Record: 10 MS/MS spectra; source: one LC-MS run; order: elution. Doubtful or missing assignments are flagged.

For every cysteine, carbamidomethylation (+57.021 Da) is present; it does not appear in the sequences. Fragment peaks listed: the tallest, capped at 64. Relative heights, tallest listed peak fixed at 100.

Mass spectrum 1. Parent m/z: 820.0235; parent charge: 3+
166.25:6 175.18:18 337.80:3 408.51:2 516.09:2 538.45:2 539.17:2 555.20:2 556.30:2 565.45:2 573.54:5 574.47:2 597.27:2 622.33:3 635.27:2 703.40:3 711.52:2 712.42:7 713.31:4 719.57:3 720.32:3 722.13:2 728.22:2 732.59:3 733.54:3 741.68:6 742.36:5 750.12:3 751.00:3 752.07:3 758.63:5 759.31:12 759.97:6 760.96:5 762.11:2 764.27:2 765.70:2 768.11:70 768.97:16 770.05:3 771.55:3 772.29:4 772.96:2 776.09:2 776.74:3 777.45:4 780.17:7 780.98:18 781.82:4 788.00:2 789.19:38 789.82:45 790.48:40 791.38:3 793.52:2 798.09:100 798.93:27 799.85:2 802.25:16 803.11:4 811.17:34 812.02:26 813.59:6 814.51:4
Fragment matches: 175.18 [y1] | 789.19 [y6] | 790.48 [b15-H2O 2+]
Possible sequences:
#1 SRENSVCSDTSESSAADVEDRR as its M+1 isotope 55%

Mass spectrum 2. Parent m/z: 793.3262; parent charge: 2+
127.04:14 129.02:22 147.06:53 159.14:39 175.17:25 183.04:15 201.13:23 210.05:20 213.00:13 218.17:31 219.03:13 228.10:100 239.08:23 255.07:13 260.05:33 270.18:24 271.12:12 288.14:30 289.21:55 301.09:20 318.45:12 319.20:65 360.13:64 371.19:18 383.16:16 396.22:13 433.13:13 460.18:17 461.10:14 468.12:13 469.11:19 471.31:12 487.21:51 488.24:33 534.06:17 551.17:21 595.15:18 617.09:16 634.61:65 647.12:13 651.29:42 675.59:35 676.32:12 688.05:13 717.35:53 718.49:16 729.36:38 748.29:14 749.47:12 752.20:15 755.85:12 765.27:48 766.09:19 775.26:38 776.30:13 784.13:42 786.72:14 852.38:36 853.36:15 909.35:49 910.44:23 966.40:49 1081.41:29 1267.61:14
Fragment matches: 175.17 [y1] | 289.21 [y2] | 360.13 [y3] | 488.24 [y4] | 651.29 [y5] | 765.27 [y6] | 852.38 [y7] | 909.35 [y8] | 966.40 [y9] | 1081.41 [y10] | 1267.61 [y11] | 634.61 [y11 2+] | 218.17 [b2] | 319.20 [b3] | 471.31 [y4-NH3] | 748.29 [y6-NH3] | 301.09 [b3-H2O] | 487.21 [b4-H2O] | 784.13 [parent-H2O 2+] | 159.14 [W immonium] | 766.09 [y6 isotope] | 853.36 [y7 isotope] | 910.44 [y8 isotope]
Possible sequences:
#1 GCTWN[Deamidated]GGSNYQANR 99%

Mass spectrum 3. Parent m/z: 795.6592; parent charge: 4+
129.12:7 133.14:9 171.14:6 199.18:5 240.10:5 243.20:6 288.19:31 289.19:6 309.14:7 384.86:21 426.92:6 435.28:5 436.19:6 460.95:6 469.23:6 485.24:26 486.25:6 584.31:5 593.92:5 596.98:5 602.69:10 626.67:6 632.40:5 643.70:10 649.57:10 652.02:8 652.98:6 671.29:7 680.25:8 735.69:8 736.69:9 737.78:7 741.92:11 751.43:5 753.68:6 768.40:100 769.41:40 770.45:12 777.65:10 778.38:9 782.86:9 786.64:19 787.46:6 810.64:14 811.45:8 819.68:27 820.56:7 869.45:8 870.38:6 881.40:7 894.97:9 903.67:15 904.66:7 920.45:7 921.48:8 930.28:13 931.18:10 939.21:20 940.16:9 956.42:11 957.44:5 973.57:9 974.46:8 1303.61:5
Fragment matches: 485.24 [y5] | 243.20 [y5 2+] | 584.31 [y6] | 671.29 [y7] | 768.40 [y8] | 384.86 [y8 2+] | 869.45 [y9] | 435.28 [y9 2+] | 956.42 [y10] | 652.02 [y13 2+] | 920.45 [y20 2+] | 819.68 [b15 2+] | 903.67 [b17 2+] | 602.69 [b17 3+] | 939.21 [b18 2+] | 741.92 [b21 3+] | 751.43 [y8-NH3] | 810.64 [b15-H2O 2+] | 486.25 [y5 isotope] | 769.41 [y8 isotope] | 870.38 [y9 isotope] | 957.44 [y10 isotope]
Possible sequences:
#1 QLEEEQKQKPTGIGAPAACVSSTPSVPAAAR as its M+1 isotope 90%

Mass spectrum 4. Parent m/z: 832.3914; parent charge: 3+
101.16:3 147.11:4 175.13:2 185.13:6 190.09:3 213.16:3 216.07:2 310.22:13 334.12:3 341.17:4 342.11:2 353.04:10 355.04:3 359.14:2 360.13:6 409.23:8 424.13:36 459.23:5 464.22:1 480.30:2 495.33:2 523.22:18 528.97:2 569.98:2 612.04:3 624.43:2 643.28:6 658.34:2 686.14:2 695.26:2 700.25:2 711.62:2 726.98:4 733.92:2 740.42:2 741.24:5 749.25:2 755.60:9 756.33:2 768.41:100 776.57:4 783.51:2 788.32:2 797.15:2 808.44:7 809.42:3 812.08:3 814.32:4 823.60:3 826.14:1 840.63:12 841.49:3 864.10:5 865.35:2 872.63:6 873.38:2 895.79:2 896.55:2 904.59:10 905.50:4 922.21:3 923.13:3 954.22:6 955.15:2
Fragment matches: 726.98 [y12 2+] | 776.57 [y13 2+] | 812.08 [y14 2+] | 840.63 [y15 2+] | 904.59 [y16 2+] | 954.22 [y17 2+] | 213.16 [b2] | 341.17 [b3] | 755.60 [y20-H2O 3+] | 185.13 [a2]
Possible sequences:
#1 LVQSCVQGAVGM[Oxidation]LRDQNESCAR as its M+1 isotope 99%

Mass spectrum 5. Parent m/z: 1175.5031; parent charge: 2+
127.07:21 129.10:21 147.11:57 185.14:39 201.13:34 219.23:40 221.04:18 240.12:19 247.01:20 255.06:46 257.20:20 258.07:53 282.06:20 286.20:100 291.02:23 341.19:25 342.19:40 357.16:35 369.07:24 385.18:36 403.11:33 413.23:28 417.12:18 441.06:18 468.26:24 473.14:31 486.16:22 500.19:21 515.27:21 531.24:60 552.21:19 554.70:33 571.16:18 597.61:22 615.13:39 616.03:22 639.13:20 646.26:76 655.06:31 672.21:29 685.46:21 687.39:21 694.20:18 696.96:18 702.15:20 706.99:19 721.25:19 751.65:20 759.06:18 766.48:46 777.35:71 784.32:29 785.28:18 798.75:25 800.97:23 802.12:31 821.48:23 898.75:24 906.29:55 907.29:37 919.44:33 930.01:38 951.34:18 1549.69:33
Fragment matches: 531.24 [y4] | 646.26 [y5] | 777.35 [y6] | 906.29 [y7] | 1549.69 [y12] | 286.20 [b3] | 385.18 [b4] | 571.16 [b6] | 672.21 [b7] | 257.20 [y2-NH3] | 784.32 [b8-NH3] | 258.07 [a3] | 357.16 [a4] | 486.16 [a5] | 785.28 [b8-NH3 isotope] | 907.29 [y7 isotope]
Possible sequences:
#1 N[Deamidated]GLVEGTEQQEEEEMDEQVR 90%

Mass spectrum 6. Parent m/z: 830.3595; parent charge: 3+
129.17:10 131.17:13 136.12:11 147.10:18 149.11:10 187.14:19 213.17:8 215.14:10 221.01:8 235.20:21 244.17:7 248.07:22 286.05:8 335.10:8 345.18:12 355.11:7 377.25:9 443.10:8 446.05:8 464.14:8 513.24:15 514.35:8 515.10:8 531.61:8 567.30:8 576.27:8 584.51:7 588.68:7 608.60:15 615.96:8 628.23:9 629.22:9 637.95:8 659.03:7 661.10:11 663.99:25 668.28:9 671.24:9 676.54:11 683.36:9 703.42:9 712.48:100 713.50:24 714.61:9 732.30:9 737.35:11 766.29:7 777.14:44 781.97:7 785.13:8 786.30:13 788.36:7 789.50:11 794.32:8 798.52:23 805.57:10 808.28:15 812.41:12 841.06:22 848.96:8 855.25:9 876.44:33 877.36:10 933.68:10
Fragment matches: 513.24 [y4] | 786.30 [y6] | 663.99 [y10 2+] | 443.10 [y10 3+] | 712.48 [y11 2+] | 805.57 [y13 2+] | 841.06 [y14 2+] | 876.44 [y15 2+] | 248.07 [b2] | 335.10 [b3] | 464.14 [b4] | 737.35 [b6] | 808.28 [b7] | 446.05 [b4-H2O]
Possible sequences:
#1 SCSECLAAADPHCGWCLPLQR as its M+1 isotope 99%

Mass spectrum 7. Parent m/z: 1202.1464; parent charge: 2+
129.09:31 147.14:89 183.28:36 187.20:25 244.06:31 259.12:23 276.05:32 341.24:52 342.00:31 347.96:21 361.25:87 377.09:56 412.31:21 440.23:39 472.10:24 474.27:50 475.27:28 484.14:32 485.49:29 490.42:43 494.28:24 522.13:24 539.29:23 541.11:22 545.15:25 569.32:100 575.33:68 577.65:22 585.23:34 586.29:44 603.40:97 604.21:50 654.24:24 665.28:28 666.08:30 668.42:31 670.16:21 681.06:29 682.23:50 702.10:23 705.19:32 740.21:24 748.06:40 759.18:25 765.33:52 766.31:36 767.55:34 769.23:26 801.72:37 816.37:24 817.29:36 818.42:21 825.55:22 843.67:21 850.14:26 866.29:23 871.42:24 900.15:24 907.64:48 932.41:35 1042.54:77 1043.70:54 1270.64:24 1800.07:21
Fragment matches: 147.14 [y1] | 361.25 [y3] | 474.27 [y4] | 816.37 [y7] | 1042.54 [y9] | 1270.64 [y11] | 276.05 [b2] | 377.09 [b3] | 490.42 [b4] | 932.41 [b8] | 681.06 [b12 2+] | 129.09 [y1-H2O] | 259.12 [b2-NH3] | 586.29 [b5-NH3] | 575.33 [a5] | 603.40 [y5 or b5] | 1800.07 [y16 or b16] | 1043.70 [y9 isotope]
Possible sequences:
#1 M[Oxidation]KTILSNQTVDIPENVEITLK as its M+1 isotope 99%

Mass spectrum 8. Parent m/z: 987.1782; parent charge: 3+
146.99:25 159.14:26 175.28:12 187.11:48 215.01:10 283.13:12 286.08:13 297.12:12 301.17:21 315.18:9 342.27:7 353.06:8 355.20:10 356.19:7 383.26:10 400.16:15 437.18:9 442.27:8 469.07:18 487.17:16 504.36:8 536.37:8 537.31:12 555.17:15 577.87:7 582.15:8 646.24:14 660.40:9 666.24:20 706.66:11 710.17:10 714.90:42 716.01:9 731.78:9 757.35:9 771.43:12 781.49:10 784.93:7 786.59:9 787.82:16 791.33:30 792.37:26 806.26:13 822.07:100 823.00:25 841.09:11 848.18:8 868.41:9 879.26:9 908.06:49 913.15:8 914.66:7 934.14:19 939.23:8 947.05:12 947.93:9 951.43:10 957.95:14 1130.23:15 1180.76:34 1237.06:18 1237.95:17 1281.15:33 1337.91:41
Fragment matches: 175.28 [y1] | 714.90 [y12 2+] | 771.43 [y13 2+] | 822.07 [y14 2+] | 879.26 [y15 2+] | 908.06 [y16 2+] | 1130.23 [y21 2+] | 1180.76 [y22 2+] | 1237.06 [y23 2+] | 1281.15 [y24 2+] | 1337.91 [y25 2+] | 187.11 [b2] | 286.08 [b3] | 400.16 [b4] | 487.17 [b5] | 710.17 [b15 2+] | 504.36 [y3-NH3] | 848.18 [y24-H2O 3+] | 582.15 [b6-H2O] | 757.35 [b16-H2O 2+] | 159.14 [a2] | 957.95 [b20 2+ or y17 2+]
Possible sequences:
#1 SVVNSITGSSNVGDTLPTGQLSNIPW[Trp->Kynurenin]RR 80%

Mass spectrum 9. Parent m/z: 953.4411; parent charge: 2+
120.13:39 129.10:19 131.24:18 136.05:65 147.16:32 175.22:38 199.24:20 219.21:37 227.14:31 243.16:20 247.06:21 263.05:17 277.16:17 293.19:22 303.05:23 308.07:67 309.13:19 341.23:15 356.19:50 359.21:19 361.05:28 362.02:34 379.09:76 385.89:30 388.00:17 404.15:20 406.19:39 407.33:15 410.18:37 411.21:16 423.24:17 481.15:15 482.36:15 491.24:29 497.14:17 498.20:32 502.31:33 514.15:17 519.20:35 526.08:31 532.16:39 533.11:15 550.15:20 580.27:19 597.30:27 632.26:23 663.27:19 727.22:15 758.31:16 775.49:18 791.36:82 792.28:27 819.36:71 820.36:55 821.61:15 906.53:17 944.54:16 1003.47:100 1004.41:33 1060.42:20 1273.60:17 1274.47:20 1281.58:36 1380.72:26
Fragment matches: 175.22 [y1] | 359.21 [y3] | 663.27 [y5] | 791.36 [y6] | 906.53 [y7] | 1003.47 [y8] | 502.31 [y8 2+] | 1281.58 [y10] | 1380.72 [y11] | 308.07 [b3] | 379.09 [b4] | 526.08 [b5] | 341.23 [y3-H2O] | 632.26 [y10-H2O 2+] | 361.05 [b4-H2O] | 498.20 [a5] | 597.30 [a6] | 944.54 [parent-H2O 2+] | 120.13 [F immonium] | 136.05 [Y immonium] | 792.28 [y6 isotope] | 1004.41 [y8 isotope]
Possible sequences:
#1 SGYAFVDYPDQNW[Trp->Kynurenin]AIR 90%

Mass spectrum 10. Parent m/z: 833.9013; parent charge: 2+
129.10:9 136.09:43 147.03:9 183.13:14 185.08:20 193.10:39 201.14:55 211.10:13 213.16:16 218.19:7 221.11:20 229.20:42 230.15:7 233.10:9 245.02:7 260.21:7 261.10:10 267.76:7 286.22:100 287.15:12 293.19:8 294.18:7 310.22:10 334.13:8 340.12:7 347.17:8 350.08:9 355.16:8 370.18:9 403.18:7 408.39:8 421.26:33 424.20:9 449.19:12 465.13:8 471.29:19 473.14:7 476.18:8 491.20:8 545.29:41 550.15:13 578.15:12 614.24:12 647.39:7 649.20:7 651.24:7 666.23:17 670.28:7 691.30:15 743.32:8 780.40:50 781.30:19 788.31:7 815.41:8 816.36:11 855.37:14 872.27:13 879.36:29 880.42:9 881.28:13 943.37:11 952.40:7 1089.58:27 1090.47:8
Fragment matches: 147.03 [y1] | 218.19 [y2] | 347.17 [y3] | 476.18 [y4] | 666.23 [y5] | 780.40 [y6] | 879.36 [y7] | 1089.58 [y9] | 545.29 [y9 2+] | 691.30 [y11 2+] | 229.20 [b2] | 286.22 [b3] | 449.19 [b4] | 578.15 [b5] | 788.31 [b7] | 129.10 [y1-H2O] | 649.20 [y5-NH3] | 211.10 [b2-H2O] | 201.14 [a2] | 421.26 [a4] | 550.15 [a5] | 647.39 [a6] | 136.09 [Y immonium] | 781.30 [y6 isotope] | 880.42 [y7 isotope] | 1090.47 [y9 isotope]
Possible sequences:
#1 DLGYEPLVNW[Trp->Kynurenin]EEAK 90%

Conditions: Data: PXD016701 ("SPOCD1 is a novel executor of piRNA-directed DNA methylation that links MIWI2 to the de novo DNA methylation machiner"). The biological source of the sample is Mus musculus. The study asks how the piRNA-guided protein MIWI2 directs de novo DNA methylation of young transposable elements in male foetal germ cells. Anti-HA affinity purifications from foetal testes of mice carrying HA-tagged SPOCD1 were compared with the same purification from wild-type testes to find SPOCD1-associated proteins, with lysates treated with benzonase. Conditions of this sample: material: foetal testis; time: embryonic day 16.5; genotype: wild type; treatment: benzonase; extract: anti-HA immunoprecipitation. Proteolysis was carried out with trypsin. Spectra were recorded on Orbitrap Fusion Lumos using HCD fragmentation. Fragments were measured at unit resolution, so match them within 0.5 m/z.